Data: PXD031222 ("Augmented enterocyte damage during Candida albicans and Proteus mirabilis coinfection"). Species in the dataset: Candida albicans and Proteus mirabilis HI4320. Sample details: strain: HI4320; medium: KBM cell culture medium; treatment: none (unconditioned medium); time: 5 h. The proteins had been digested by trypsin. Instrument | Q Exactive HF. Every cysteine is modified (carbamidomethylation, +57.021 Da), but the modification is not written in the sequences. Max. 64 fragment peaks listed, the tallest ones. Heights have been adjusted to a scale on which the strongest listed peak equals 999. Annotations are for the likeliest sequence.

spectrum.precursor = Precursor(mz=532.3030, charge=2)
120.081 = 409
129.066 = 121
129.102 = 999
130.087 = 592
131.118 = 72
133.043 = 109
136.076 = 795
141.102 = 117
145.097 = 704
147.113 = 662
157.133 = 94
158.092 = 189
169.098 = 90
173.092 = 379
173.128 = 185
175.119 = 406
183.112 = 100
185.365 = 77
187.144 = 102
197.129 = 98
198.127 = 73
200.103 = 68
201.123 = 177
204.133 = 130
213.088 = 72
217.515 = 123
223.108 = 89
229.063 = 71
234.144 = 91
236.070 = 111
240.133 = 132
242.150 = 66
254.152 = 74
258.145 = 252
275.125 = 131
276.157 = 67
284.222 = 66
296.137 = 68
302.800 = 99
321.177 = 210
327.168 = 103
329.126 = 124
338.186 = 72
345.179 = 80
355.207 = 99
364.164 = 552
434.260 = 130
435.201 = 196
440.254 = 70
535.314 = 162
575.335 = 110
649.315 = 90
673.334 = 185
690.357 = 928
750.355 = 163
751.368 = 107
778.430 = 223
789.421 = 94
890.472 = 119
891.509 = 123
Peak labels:
m/z 129.102: y1-H2O
m/z 145.097: a2
m/z 147.113: y1
m/z 130.087: y1-NH3
m/z 173.092: b2
m/z 258.145: LGS internal
m/z 778.430: y8
m/z 321.177: y3
m/z 535.314: y5
m/z 240.133: LGS-H2O internal
m/z 434.260: y4
m/z 891.509: y9
m/z 234.144: y2
m/z 345.179: GSVT internal
m/z 242.150: ALG internal
Sequence: TALGSVTISSK (prob. 0.99)
PTMs: none
Elemental formula: C45H82N12O17
Calculated monoisotopic mass: 1062.5921 Da
Backbone bonds with an ion: 7 of 10
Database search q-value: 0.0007
Taxon: Proteus mirabilis
Cleavage: one end was not made by the enzyme
Residues whose order the peaks leave open: T1-A2, G4-V6